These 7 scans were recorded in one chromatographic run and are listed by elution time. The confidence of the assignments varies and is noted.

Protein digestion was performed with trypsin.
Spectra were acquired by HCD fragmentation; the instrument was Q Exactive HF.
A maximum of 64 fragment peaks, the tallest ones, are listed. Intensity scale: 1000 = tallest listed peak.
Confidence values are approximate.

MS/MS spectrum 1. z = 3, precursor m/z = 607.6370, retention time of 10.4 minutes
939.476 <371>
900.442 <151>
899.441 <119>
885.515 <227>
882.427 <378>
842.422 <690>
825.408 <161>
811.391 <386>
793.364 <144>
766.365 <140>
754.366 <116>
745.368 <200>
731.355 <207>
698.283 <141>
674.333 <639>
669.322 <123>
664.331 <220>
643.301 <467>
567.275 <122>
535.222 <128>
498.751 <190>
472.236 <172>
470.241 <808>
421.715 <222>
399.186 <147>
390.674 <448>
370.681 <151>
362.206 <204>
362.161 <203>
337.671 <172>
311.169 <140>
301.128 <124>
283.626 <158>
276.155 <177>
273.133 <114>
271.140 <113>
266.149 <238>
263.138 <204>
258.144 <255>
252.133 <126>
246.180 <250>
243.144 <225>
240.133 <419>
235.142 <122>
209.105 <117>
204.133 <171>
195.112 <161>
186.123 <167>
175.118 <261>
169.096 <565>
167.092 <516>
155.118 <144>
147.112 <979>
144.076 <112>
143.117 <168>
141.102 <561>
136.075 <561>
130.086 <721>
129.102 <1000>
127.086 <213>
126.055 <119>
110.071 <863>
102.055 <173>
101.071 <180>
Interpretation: [+57.0215]-KQEEAPAAPPAPTAEEK
Est. probability: 30%
Close rivals: KQE[+57.0215]EAPAAPPAPTAEEK (prob. 20%); KQEE[+57.0215]APAAPPAPTAEEK (prob. 20%); K[+57.0215]QEEAPAAPPAPTAEEK (prob. 5%)
Same sequence; the site is what is uncertain.
Assignments for the first candidate:
939.476 <371> = y9
900.442 <151> = n/a
899.441 <119> = n/a
885.515 <227> = n/a
882.427 <378> = b8
842.422 <690> = y8
825.408 <161> = n/a
811.391 <386> = b7
793.364 <144> = n/a
766.365 <140> = n/a
754.366 <116> = y15(2+)
745.368 <200> = y7
731.355 <207> = n/a
698.283 <141> = n/a
674.333 <639> = y6
669.322 <123> = n/a
664.331 <220> = b13-H2O(2+)
643.301 <467> = b5
567.275 <122> = internal PAPTAE
535.222 <128> = n/a
498.751 <190> = n/a
472.236 <172> = n/a
470.241 <808> = y9(2+)
421.715 <222> = y8(2+)
399.186 <147> = internal PTAE
390.674 <448> = n/a
370.681 <151> = b6(2+)
362.206 <204> = n/a
362.161 <203> = n/a
337.671 <172> = y6(2+)
311.169 <140> = internal APAA
301.128 <124> = n/a
283.626 <158> = n/a
276.155 <177> = y2
273.133 <114> = n/a
271.140 <113> = n/a
266.149 <238> = internal APP
263.138 <204> = n/a
258.144 <255> = y2-H2O
252.133 <126> = n/a
246.180 <250> = n/a
243.144 <225> = n/a
240.133 <419> = internal APA
235.142 <122> = n/a
209.105 <117> = n/a
204.133 <171> = n/a
195.112 <161> = n/a
186.123 <167> = b1
175.118 <261> = n/a
169.096 <565> = n/a
167.092 <516> = n/a
155.118 <144> = n/a
147.112 <979> = y1
144.076 <112> = n/a
143.117 <168> = n/a
141.102 <561> = n/a
136.075 <561> = n/a
130.086 <721> = y1-NH3
129.102 <1000> = y1-H2O
127.086 <213> = n/a
126.055 <119> = n/a
110.071 <863> = n/a
102.055 <173> = E immonium
101.071 <180> = Q immonium

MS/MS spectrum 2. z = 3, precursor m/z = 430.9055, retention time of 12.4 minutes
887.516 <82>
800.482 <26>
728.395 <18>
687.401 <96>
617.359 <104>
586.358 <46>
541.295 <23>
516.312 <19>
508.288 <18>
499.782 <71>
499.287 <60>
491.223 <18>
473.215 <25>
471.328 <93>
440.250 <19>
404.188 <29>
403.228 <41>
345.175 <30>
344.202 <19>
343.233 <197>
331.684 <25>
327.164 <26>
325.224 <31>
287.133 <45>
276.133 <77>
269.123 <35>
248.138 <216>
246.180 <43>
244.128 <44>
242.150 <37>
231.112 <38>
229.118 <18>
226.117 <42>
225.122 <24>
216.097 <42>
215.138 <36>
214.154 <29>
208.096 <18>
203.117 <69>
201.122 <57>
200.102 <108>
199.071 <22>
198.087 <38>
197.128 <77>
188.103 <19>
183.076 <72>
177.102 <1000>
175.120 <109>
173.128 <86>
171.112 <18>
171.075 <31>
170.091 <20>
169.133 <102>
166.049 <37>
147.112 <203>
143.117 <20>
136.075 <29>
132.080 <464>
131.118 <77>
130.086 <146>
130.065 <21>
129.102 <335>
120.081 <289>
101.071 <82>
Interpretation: [+57.0215]-FAQSLTDKPVK
Est. probability: 70%
Close rivals: none in contention
Assignments:
887.516 <82> = y8
800.482 <26> = y7
728.395 <18> = n/a
687.401 <96> = y6
617.359 <104> = n/a
586.358 <46> = y5
541.295 <23> = n/a
516.312 <19> = n/a
508.288 <18> = y9(2+)
499.782 <71> = y9-NH3(2+)
499.287 <60> = y9-H2O(2+)
491.223 <18> = b4
473.215 <25> = b4-H2O
471.328 <93> = y4
440.250 <19> = internal DKPV
404.188 <29> = b3
403.228 <41> = n/a
345.175 <30> = internal TDK
344.202 <19> = y6(2+)
343.233 <197> = y3
331.684 <25> = n/a
327.164 <26> = internal TDK-H2O
325.224 <31> = y3-H2O
287.133 <45> = internal AQS
276.133 <77> = b2
269.123 <35> = internal AQS-H2O
248.138 <216> = a2
246.180 <43> = y2
244.128 <44> = internal DK
242.150 <37> = n/a
231.112 <38> = n/a
229.118 <18> = n/a
226.117 <42> = n/a
225.122 <24> = n/a
216.097 <42> = internal QS
215.138 <36> = internal LT
214.154 <29> = n/a
208.096 <18> = n/a
203.117 <69> = n/a
201.122 <57> = internal SL
200.102 <108> = internal AQ
199.071 <22> = n/a
198.087 <38> = internal QS-H2O
197.128 <77> = internal PV
188.103 <19> = internal QS-CO
183.076 <72> = n/a
177.102 <1000> = a1
175.120 <109> = n/a
173.128 <86> = internal SL-CO
171.112 <18> = n/a
171.075 <31> = n/a
170.091 <20> = n/a
169.133 <102> = internal PV-CO
166.049 <37> = n/a
147.112 <203> = y1
143.117 <20> = n/a
136.075 <29> = n/a
132.080 <464> = n/a
131.118 <77> = n/a
130.086 <146> = y1-NH3
130.065 <21> = n/a
129.102 <335> = y1-H2O
120.081 <289> = F immonium
101.071 <82> = Q immonium

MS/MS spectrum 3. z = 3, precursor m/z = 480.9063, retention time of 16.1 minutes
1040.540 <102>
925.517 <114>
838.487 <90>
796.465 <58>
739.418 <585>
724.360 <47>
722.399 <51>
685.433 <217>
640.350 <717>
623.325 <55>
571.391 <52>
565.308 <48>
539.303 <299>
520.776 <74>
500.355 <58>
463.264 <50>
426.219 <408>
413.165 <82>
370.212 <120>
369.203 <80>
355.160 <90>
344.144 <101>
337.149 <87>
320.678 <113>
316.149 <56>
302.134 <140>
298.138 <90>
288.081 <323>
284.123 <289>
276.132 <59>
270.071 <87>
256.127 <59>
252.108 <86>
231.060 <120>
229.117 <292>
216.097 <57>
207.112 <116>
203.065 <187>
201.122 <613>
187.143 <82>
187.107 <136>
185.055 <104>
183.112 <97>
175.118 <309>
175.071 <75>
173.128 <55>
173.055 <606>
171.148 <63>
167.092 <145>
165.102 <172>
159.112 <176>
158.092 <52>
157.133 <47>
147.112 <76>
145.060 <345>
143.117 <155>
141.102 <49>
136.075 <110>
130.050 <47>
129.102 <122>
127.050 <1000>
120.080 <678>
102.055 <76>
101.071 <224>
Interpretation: GDDLDSVVTLGH[+57.0215]R
Est. probability: 75%
Close rivals: none in contention
Assignments:
1040.540 <102> = y9
925.517 <114> = y8
838.487 <90> = y7
796.465 <58> = n/a
739.418 <585> = y6
724.360 <47> = n/a
722.399 <51> = n/a
685.433 <217> = n/a
640.350 <717> = y5
623.325 <55> = y5-NH3
571.391 <52> = n/a
565.308 <48> = n/a
539.303 <299> = y4
520.776 <74> = y9(2+)
500.355 <58> = n/a
463.264 <50> = y8(2+)
426.219 <408> = y3
413.165 <82> = n/a
370.212 <120> = y6(2+)
369.203 <80> = n/a
355.160 <90> = n/a
344.144 <101> = internal DDL
337.149 <87> = n/a
320.678 <113> = y5(2+)
316.149 <56> = internal LDS
302.134 <140> = internal DSV
298.138 <90> = internal LDS-H2O
288.081 <323> = b3
284.123 <289> = internal DSV-H2O
276.132 <59> = n/a
270.071 <87> = b3-H2O
256.127 <59> = n/a
252.108 <86> = internal GH[+57.0215]
231.060 <120> = internal DD
229.117 <292> = internal DL
216.097 <57> = n/a
207.112 <116> = n/a
203.065 <187> = internal DS
201.122 <613> = internal VT
187.143 <82> = n/a
187.107 <136> = internal SV
185.055 <104> = internal DS-H2O
183.112 <97> = internal VT-H2O
175.118 <309> = y1
175.071 <75> = internal DS-CO
173.128 <55> = internal VT-CO
173.055 <606> = b2
171.148 <63> = n/a
167.092 <145> = n/a
165.102 <172> = n/a
159.112 <176> = internal SV-CO
158.092 <52> = y1-NH3
157.133 <47> = n/a
147.112 <76> = n/a
145.060 <345> = a2
143.117 <155> = n/a
141.102 <49> = n/a
136.075 <110> = n/a
130.050 <47> = n/a
129.102 <122> = n/a
127.050 <1000> = n/a
120.080 <678> = n/a
102.055 <76> = n/a
101.071 <224> = n/a

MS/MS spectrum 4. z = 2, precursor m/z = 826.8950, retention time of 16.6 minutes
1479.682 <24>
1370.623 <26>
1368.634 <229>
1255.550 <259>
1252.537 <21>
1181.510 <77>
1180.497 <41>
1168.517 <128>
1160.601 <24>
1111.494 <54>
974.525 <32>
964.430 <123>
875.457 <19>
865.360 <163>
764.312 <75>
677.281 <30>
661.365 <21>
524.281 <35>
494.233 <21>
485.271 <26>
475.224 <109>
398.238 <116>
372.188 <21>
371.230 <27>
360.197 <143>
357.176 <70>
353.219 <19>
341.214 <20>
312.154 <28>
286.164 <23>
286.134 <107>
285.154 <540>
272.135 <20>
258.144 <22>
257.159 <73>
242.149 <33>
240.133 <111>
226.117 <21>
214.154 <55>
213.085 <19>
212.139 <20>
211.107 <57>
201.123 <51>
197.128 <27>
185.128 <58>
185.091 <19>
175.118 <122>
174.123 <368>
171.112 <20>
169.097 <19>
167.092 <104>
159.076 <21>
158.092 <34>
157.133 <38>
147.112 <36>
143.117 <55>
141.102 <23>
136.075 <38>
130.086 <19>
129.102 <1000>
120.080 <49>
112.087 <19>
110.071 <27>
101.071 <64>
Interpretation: [+57.0215]-VQLSGFVTSSDDANR
Est. probability: 70%
Close rivals: none in contention
Assignments:
1479.682 <24> = n/a
1370.623 <26> = n/a
1368.634 <229> = y13
1255.550 <259> = y12
1252.537 <21> = n/a
1181.510 <77> = n/a
1180.497 <41> = n/a
1168.517 <128> = y11
1160.601 <24> = n/a
1111.494 <54> = y10
974.525 <32> = n/a
964.430 <123> = y9
875.457 <19> = n/a
865.360 <163> = y8
764.312 <75> = y7
677.281 <30> = y6
661.365 <21> = n/a
524.281 <35> = b5-H2O
494.233 <21> = n/a
485.271 <26> = b4
475.224 <109> = y4
398.238 <116> = b3
372.188 <21> = n/a
371.230 <27> = n/a
360.197 <143> = y3
357.176 <70> = n/a
353.219 <19> = n/a
341.214 <20> = n/a
312.154 <28> = n/a
286.164 <23> = n/a
286.134 <107> = n/a
285.154 <540> = b2
272.135 <20> = y2-NH3
258.144 <22> = internal LSG
257.159 <73> = a2
242.149 <33> = internal QL
240.133 <111> = internal LSG-H2O
226.117 <21> = n/a
214.154 <55> = internal QL-CO
213.085 <19> = n/a
212.139 <20> = n/a
211.107 <57> = n/a
201.123 <51> = internal LS
197.128 <27> = n/a
185.128 <58> = n/a
185.091 <19> = n/a
175.118 <122> = y1
174.123 <368> = n/a
171.112 <20> = n/a
169.097 <19> = n/a
167.092 <104> = n/a
159.076 <21> = n/a
158.092 <34> = y1-NH3
157.133 <38> = n/a
147.112 <36> = n/a
143.117 <55> = n/a
141.102 <23> = n/a
136.075 <38> = n/a
130.086 <19> = n/a
129.102 <1000> = a1
120.080 <49> = F immonium
112.087 <19> = R-NH3 immonium
110.071 <27> = n/a
101.071 <64> = Q immonium

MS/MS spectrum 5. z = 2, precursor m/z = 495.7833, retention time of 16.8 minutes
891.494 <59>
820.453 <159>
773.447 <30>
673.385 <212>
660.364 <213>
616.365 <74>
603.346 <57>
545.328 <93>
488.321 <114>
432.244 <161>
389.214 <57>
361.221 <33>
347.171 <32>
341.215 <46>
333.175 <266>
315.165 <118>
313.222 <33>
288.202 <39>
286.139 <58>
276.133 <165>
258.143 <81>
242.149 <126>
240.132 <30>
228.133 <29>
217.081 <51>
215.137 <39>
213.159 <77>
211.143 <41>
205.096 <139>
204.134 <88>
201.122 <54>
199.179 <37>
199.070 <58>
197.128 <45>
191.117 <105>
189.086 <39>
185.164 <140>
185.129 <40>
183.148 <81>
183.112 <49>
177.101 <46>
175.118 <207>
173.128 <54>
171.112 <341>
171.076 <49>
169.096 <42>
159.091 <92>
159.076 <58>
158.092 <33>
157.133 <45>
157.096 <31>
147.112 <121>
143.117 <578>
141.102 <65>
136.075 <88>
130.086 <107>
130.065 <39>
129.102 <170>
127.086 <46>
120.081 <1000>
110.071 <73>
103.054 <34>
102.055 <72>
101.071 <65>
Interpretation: VAFGALVE[+57.0215]K
Est. probability: 75%
Close rivals: none in contention
Assignments:
891.494 <59> = y8
820.453 <159> = y7
773.447 <30> = n/a
673.385 <212> = y6
660.364 <213> = n/a
616.365 <74> = y5
603.346 <57> = n/a
545.328 <93> = y4
488.321 <114> = n/a
432.244 <161> = y3
389.214 <57> = internal FGAL
361.221 <33> = n/a
347.171 <32> = internal AFGA
341.215 <46> = internal GALV
333.175 <266> = y2
315.165 <118> = y2-H2O
313.222 <33> = n/a
288.202 <39> = n/a
286.139 <58> = internal VE[+57.0215]
276.133 <165> = internal AFG
258.143 <81> = internal VE[+57.0215]-CO
242.149 <126> = internal GAL
240.132 <30> = n/a
228.133 <29> = n/a
217.081 <51> = n/a
215.137 <39> = n/a
213.159 <77> = internal LV
211.143 <41> = n/a
205.096 <139> = internal FG
204.134 <88> = n/a
201.122 <54> = n/a
199.179 <37> = n/a
199.070 <58> = n/a
197.128 <45> = n/a
191.117 <105> = n/a
189.086 <39> = n/a
185.164 <140> = internal LV-CO
185.129 <40> = internal AL
183.148 <81> = n/a
183.112 <49> = n/a
177.101 <46> = internal FG-CO
175.118 <207> = n/a
173.128 <54> = n/a
171.112 <341> = b2
171.076 <49> = n/a
169.096 <42> = n/a
159.091 <92> = n/a
159.076 <58> = n/a
158.092 <33> = n/a
157.133 <45> = internal AL-CO
157.096 <31> = n/a
147.112 <121> = y1
143.117 <578> = a2
141.102 <65> = n/a
136.075 <88> = n/a
130.086 <107> = y1-NH3
130.065 <39> = n/a
129.102 <170> = y1-H2O
127.086 <46> = n/a
120.081 <1000> = F immonium
110.071 <73> = n/a
103.054 <34> = n/a
102.055 <72> = n/a
101.071 <65> = n/a

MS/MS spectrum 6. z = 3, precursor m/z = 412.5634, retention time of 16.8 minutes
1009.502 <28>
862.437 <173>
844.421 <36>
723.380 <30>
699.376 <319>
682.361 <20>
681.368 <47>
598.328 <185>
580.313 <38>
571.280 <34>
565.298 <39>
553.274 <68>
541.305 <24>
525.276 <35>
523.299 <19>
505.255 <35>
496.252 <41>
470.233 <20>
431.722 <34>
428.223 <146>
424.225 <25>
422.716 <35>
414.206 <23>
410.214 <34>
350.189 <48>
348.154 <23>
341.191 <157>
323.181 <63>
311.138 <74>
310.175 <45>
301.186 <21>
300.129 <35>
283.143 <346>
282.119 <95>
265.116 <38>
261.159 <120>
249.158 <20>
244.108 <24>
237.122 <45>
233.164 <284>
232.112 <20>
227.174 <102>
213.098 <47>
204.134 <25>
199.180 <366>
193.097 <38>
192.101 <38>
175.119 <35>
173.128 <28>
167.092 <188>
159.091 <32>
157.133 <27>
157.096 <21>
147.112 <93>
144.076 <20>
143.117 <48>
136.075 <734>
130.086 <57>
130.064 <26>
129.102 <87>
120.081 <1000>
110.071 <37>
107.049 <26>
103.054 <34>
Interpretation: ILFYTGLSH[+57.0215]K
Est. probability: 75%
Close rivals: none in contention
Assignments:
1009.502 <28> = y8
862.437 <173> = y7
844.421 <36> = y7-H2O
723.380 <30> = n/a
699.376 <319> = y6
682.361 <20> = n/a
681.368 <47> = y6-H2O
598.328 <185> = y5
580.313 <38> = y5-H2O
571.280 <34> = n/a
565.298 <39> = n/a
553.274 <68> = n/a
541.305 <24> = y4
525.276 <35> = n/a
523.299 <19> = y4-H2O
505.255 <35> = y8(2+)
496.252 <41> = y8-H2O(2+)
470.233 <20> = n/a
431.722 <34> = y7(2+)
428.223 <146> = y3
424.225 <25> = n/a
422.716 <35> = y7-H2O(2+)
414.206 <23> = n/a
410.214 <34> = y3-H2O
350.189 <48> = y6(2+)
348.154 <23> = n/a
341.191 <157> = y2
323.181 <63> = y2-H2O
311.138 <74> = internal FY
310.175 <45> = n/a
301.186 <21> = n/a
300.129 <35> = n/a
283.143 <346> = internal FY-CO
282.119 <95> = internal SH[+57.0215]
265.116 <38> = internal YT
261.159 <120> = internal LF
249.158 <20> = n/a
244.108 <24> = n/a
237.122 <45> = internal YT-CO
233.164 <284> = internal LF-CO
232.112 <20> = n/a
227.174 <102> = b2
213.098 <47> = n/a
204.134 <25> = n/a
199.180 <366> = a2
193.097 <38> = n/a
192.101 <38> = n/a
175.119 <35> = n/a
173.128 <28> = n/a
167.092 <188> = n/a
159.091 <32> = n/a
157.133 <27> = n/a
157.096 <21> = n/a
147.112 <93> = y1
144.076 <20> = n/a
143.117 <48> = n/a
136.075 <734> = Y immonium
130.086 <57> = y1-NH3
130.064 <26> = n/a
129.102 <87> = y1-H2O
120.081 <1000> = F immonium
110.071 <37> = H immonium
107.049 <26> = n/a
103.054 <34> = n/a

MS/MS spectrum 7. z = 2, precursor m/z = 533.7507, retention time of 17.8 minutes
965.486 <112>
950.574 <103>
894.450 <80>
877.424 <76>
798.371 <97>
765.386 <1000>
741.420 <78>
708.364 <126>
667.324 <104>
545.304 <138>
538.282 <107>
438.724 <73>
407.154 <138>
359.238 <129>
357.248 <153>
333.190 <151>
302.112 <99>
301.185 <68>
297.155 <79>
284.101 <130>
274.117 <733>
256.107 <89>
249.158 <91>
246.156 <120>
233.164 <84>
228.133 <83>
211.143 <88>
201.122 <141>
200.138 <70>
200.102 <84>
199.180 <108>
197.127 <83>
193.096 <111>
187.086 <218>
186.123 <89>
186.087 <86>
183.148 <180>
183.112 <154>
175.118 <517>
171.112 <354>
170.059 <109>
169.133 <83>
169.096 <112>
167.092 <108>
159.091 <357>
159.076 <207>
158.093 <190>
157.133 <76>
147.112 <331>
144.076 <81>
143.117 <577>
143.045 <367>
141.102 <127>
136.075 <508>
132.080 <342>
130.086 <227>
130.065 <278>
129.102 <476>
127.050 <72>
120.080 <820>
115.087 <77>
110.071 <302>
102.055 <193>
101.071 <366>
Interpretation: DWGYE[+57.0215]LAR
Est. probability: 90%
Close rivals: none in contention
Assignments:
965.486 <112> = n/a
950.574 <103> = n/a
894.450 <80> = n/a
877.424 <76> = n/a
798.371 <97> = n/a
765.386 <1000> = y6
741.420 <78> = n/a
708.364 <126> = y5
667.324 <104> = n/a
545.304 <138> = y4
538.282 <107> = n/a
438.724 <73> = n/a
407.154 <138> = internal GYE[+57.0215]
359.238 <129> = y3
357.248 <153> = n/a
333.190 <151> = n/a
302.112 <99> = b2
301.185 <68> = n/a
297.155 <79> = n/a
284.101 <130> = b2-H2O
274.117 <733> = a2
256.107 <89> = n/a
249.158 <91> = n/a
246.156 <120> = y2
233.164 <84> = n/a
228.133 <83> = n/a
211.143 <88> = n/a
201.122 <141> = n/a
200.138 <70> = n/a
200.102 <84> = n/a
199.180 <108> = n/a
197.127 <83> = n/a
193.096 <111> = n/a
187.086 <218> = n/a
186.123 <89> = n/a
186.087 <86> = n/a
183.148 <180> = n/a
183.112 <154> = n/a
175.118 <517> = y1
171.112 <354> = n/a
170.059 <109> = n/a
169.133 <83> = n/a
169.096 <112> = n/a
167.092 <108> = n/a
159.091 <357> = W immonium
159.076 <207> = n/a
158.093 <190> = y1-NH3
157.133 <76> = n/a
147.112 <331> = n/a
144.076 <81> = n/a
143.117 <577> = n/a
143.045 <367> = n/a
141.102 <127> = n/a
136.075 <508> = Y immonium
132.080 <342> = n/a
130.086 <227> = n/a
130.065 <278> = n/a
129.102 <476> = n/a
127.050 <72> = n/a
120.080 <820> = n/a
115.087 <77> = n/a
110.071 <302> = n/a
102.055 <193> = n/a
101.071 <366> = n/a